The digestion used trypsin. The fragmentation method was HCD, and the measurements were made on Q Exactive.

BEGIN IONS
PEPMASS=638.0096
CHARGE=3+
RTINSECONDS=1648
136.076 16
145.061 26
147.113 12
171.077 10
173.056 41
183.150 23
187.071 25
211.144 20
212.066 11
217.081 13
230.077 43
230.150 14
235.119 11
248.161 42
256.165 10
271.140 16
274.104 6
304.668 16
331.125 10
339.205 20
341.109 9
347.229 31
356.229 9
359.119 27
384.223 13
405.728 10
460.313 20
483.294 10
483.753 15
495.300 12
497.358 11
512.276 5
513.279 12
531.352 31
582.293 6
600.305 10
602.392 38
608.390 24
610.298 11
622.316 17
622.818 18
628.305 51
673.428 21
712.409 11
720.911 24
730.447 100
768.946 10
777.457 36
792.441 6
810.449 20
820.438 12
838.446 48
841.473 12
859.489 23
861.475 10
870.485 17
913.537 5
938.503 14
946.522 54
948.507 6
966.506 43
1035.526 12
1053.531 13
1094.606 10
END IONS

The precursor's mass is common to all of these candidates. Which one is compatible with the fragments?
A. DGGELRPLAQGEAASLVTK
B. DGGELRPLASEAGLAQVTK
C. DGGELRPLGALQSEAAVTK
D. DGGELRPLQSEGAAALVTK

Candidate D. The b and y ion matches total 12 for A, 11 for B, 14 for C and 21 for D.

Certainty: high
Peak annotations: y8 730.447, y10 946.522, b6 628.305, b8 838.446, b3 230.077, b9 966.506, y2 248.161, b2 173.056, y6 602.392, y15++ 777.457, y3 347.229, y5 531.352, b4 359.119, a2 145.061, int(GE) 187.071, y14++ 720.911, int(PL-CO) 183.150, y9 859.489, y7 673.428, a8 810.449, int(PL) 211.144, int(PLQ) 339.205, y4 460.313, y17++ 870.485, int(GAAA) 271.140, b9++ 483.753, a9 938.503, y2-H2O 230.150, int(SE) 217.081, b10 1053.531, y1 147.113, b10-H2O 1035.526, b8-H2O 820.438, y9-H2O 841.473, b6-H2O 610.298, b3-H2O 212.066, y14-NH3++ 712.409, y17-H2O++ 861.475, int(AAL) 256.165, y15-NH3++ 768.946, a4 331.125, b4-H2O 341.109, int(SEG) 274.104